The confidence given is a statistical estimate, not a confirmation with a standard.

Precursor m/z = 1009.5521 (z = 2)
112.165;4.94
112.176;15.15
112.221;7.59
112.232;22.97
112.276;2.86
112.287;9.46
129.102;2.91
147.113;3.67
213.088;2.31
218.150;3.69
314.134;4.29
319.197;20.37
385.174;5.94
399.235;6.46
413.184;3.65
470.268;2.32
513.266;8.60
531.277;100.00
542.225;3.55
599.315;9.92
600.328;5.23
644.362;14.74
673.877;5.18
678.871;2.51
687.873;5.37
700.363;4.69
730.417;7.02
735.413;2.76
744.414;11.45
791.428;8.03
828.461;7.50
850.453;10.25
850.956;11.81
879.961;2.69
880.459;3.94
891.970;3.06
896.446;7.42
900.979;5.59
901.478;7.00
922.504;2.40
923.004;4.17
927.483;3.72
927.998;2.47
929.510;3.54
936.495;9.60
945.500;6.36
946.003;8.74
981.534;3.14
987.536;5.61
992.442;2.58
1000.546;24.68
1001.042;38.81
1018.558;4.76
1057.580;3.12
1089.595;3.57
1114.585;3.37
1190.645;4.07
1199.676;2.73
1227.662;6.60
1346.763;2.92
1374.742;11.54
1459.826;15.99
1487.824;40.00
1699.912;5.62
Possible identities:
- RIEAETKTAGGLFLPDTAK, very high
Monoisotopic mass: 2017.0844 Da; Mass error: +2.6 ppm; Bond coverage: 14 of 18; From protein: Co-chaperonin GroES (groES, B2UKV7); Residues: 15-33; Organism: Akkermansia muciniphila; Measured neutral mass: 2017.090 Da
What each peak is: 129.102 is y1-H2O+ | 147.113 is y1+ | 213.088 is internal PD | 218.150 is y2+ | 314.134 is internal PDT | 319.197 is y3+ | 385.174 is internal PDTA | 399.235 is b3+ | 470.268 is b4+ | 513.266 is y5-H2O+ | 531.277 is y5+ | 599.315 is b5+ | 644.362 is y6+ | 678.871 is b13-H2O++ | 687.873 is b13++ | 700.363 is b6+ | 735.413 is b14-H2O++ | 744.414 is b14++ | 791.428 is y7+ | 828.461 is b7+ | 850.453 is b16++ | 850.956 is b16++ M+1 | 891.970 is b17-H2O++ | 900.979 is b17++ | 901.478 is b17++ M+1 | 927.483 is b18-H2O++ | 929.510 is b8+ | 936.495 is b18++ | 1000.546 is b9+ | 1001.042 is parent-NH3++ | 1018.558 is y10+ | 1089.595 is y11+ | 1114.585 is b11+ | 1190.645 is y12+ | 1199.676 is a12+ | 1227.662 is b12+ | 1374.742 is b13+ | 1459.826 is a14+ | 1487.824 is b14+ | 1699.912 is b16+

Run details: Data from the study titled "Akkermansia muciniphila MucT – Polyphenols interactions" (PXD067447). The sample was taken from Akkermansia muciniphila ATCC BAA-835. Conditions of this sample: strain: MucT (ATCC BAA-835); material: cells; medium: basal medium; treatment: vehicle control; time: 21 h. The proteins underwent trypsin digestion. Instrument and fragmentation method: Orbitrap Exploris 480, HCD.